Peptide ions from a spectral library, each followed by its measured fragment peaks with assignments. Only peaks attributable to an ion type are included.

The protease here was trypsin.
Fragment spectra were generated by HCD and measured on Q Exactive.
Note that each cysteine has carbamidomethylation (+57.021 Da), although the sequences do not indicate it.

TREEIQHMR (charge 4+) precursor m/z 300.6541
110.071, 100 [H immonium]
175.118, 86 [y1]
306.158, 80 [y2]
443.217, 72 [y3]
112.087, 44 [R-17 immonium]
277.628, 41 [y4-17^2]
102.055, 38 [E immonium]
241.129, 38 [b2-17]
222.112, 33 [y3^2]
554.248, 27 [y4-17]
101.071, 26 [Q immonium]
415.192, 25 [internal-REE]
571.274, 25 [y4]
157.108, 21 [y1-18]
387.197, 19 [b3]
258.156, 19 [b2]
286.150, 17 [internal-RE]
397.181, 15 [internal-REE-18]
240.145, 15 [b2-18]
158.092, 14 [y1-17]
398.202, 11 [y6-18^2]
289.132, 10 [y2-17]
369.186, 10 [b3-18]
120.576, 9 [b2-18^2]
104.053, 9 [M immonium]
528.275, 8 [internal-REEI]
426.190, 7 [y3-17]
Certainty: confident, 99%

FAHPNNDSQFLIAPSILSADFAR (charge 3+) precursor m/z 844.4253
120.080, 100 [F immonium]
1076.569, 63 [y10]
666.318, 28 [y6]
779.402, 26 [y7]
393.222, 26 [y3]
110.071, 21 [H immonium]
579.750, 20 [b10^2]
1011.423, 19 [b9]
1147.605, 15 [y11]
1158.493, 15 [b10]
185.091, 15 [internal-PS]
175.118, 13 [y1]
298.175, 12 [internal-PSI]
280.164, 11 [internal-PSI-18]
579.288, 11 [y5]
571.237, 10 [b10-17^2]
538.789, 10 [y10^2]
979.516, 9 [y9]
167.081, 9 [internal-PS-18]
157.096, 8 [internal-PS-28]
506.217, 8 [b9^2]
233.164, 8 [internal-FL-28]
497.210, 8 [b9-18^2]
356.169, 8 [b3]
636.290, 7 [b11^2]
892.486, 7 [y8]
201.123, 7 [internal-SI]
101.071, 7 [Q immonium]
1260.690, 7 [y12]
173.128, 7 [internal-SI-28]
1271.570, 6 [b11]
261.159, 6 [internal-FL]
796.331, 6 [b7]
199.179, 6 [internal-LI-28]
570.748, 6 [b10-18^2]
227.175, 6 [internal-LI]
508.251, 5 [y4]
169.096, 5 [internal-AP]
141.102, 5 [internal-AP-28]
441.171, 4 [internal-PNND]
993.405, 4 [b9-18]
216.097, 4 [internal-SQ]
235.107, 4 [internal-DF-28]
263.102, 4 [internal-DF]
433.183, 4 [b8-18^2]
256.128, 4 [internal-APS]
238.118, 4 [internal-APS-18]
398.669, 3 [b7^2]
656.260, 3 [internal-PNNDSQ]
883.365, 3 [b8]
Certainty: confident, 99%